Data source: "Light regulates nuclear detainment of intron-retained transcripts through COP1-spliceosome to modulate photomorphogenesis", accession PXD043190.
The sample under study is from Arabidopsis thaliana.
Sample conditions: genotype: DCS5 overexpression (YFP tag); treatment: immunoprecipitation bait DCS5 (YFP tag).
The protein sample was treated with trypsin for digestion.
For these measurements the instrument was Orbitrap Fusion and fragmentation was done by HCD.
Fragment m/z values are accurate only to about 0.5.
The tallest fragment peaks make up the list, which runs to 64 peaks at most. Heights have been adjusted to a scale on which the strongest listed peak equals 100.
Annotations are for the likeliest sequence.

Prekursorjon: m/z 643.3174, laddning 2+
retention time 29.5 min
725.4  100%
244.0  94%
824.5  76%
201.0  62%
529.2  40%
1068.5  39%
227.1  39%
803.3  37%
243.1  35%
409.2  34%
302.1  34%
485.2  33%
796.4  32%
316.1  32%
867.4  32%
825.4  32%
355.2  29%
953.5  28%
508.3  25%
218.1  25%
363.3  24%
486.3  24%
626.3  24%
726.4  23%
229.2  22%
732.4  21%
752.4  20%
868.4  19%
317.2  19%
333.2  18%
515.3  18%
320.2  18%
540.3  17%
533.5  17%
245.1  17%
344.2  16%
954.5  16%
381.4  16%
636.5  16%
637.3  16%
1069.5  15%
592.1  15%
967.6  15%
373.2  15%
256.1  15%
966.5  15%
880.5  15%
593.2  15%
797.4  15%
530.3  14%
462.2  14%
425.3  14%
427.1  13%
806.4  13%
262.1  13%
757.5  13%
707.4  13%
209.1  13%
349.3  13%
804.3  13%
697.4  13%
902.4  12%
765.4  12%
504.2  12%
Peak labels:
y2	218.1
y3	333.2
y4	462.2
y7	757.5
b3	317.2
b5	529.2
b6	626.3
b7	725.4
b8	824.5
b9	953.5
b10	1068.5
y2-NH3	201.0
y3-NH3	316.1
b7-H2O	707.4
b8-H2O	806.4
b5 13C	530.3
b7 13C	726.4
b8 13C	825.4
b9 13C	954.5
b10 13C	1069.5
Putative peptide: TSKPDPVVEDQA (very strong, 99%)
Mods: none; Chemical formula: C54H88N14O22; Error: +0.4 ppm; Bonds covered: 7 of 11; Measured neutral mass: 1284.620 Da; Order taken from the database: T1-K3, P4-D5, Q11-A12